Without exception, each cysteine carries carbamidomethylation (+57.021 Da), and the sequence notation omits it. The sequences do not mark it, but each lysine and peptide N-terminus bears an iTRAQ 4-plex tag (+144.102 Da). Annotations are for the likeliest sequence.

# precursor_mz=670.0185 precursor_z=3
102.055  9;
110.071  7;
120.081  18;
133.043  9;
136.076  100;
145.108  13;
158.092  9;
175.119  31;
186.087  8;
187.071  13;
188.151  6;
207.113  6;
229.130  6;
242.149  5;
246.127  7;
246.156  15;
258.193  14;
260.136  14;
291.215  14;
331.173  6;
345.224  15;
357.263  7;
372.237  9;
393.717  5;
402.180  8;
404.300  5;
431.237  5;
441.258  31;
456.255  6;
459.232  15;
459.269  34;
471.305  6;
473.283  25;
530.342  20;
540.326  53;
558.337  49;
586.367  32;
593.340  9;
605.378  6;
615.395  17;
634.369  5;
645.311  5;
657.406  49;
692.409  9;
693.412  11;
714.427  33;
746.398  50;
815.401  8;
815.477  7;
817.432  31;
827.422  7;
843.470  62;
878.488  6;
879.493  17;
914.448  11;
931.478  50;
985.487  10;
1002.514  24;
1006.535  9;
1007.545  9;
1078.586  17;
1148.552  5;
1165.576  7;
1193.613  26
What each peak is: y1 at 175.119, y2 at 246.156, y3 at 345.224, y4 at 473.283, y5 at 586.367, y6 at 746.398, y7 at 817.432, y8 at 931.478, y9 at 1002.514, y10 at 1165.576, b1 at 258.193, b2 at 372.237, b3 at 459.269, b4 at 558.337, b5 at 657.406, b6 at 714.427, b7 at 843.470, b8 at 1006.535, y1-NH3 at 158.092, y2-NH3 at 229.130, y4-NH3 at 456.255, y8-NH3 at 914.448, y9-NH3 at 985.487, y10-NH3 at 1148.552, b3-H2O at 441.258, b4-H2O at 540.326, a4 at 530.342, a7 at 815.477, int(AN) at 186.087, int(GE) at 187.071, int(LQ) at 242.149, int(CLQ) at 402.180, immonium E at 102.055, immonium C(cam) at 133.043, immonium Y at 136.076, intact tag at 145.108, b8+i at 1007.545
Possible sequences:
* LNSVVGEYANACLQVAR, confident
Modified residues: only the fixed ones; Theoretical neutral mass: 2007.0329 Da; Intensity explained: 77%; Bonds covered: 16 of 16; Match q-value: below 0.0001; From protein: Isoamyl acetate-hydrolyzing esterase 1 homolog (Iah1, Q9DB29); Location: 155-171; Species: Mus musculus; Measured neutral mass: 2007.034 Da; Stretches of unproven order: none

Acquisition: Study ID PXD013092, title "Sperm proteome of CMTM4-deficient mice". Derived from Mus musculus. Experimental condition: material: sperm; itraq mix: Cmtm4 knockout and wild type. The proteins underwent trypsin digestion. Spectrometer: Q Exactive.